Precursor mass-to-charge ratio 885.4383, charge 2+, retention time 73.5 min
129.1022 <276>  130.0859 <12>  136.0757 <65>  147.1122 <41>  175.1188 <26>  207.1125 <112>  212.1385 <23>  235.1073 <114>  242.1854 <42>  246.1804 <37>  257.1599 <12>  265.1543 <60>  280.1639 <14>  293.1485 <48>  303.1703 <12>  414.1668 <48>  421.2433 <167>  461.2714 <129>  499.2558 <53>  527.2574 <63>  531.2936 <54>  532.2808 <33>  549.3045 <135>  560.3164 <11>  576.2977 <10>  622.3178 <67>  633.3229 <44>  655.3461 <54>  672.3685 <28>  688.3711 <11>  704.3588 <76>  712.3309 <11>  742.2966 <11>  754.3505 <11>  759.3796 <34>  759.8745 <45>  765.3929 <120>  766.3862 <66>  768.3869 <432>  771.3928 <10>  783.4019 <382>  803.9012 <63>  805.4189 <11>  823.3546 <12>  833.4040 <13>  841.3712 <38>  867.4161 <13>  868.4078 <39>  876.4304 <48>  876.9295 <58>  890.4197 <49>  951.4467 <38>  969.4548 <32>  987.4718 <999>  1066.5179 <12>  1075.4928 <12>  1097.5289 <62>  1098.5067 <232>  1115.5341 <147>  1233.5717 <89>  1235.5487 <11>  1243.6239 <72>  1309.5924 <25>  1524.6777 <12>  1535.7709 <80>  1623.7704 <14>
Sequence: unassigned

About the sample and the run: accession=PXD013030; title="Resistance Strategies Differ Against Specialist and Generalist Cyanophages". Proteins were cut into peptides with trypsin. Run on Q Exactive, fragmented with HCD.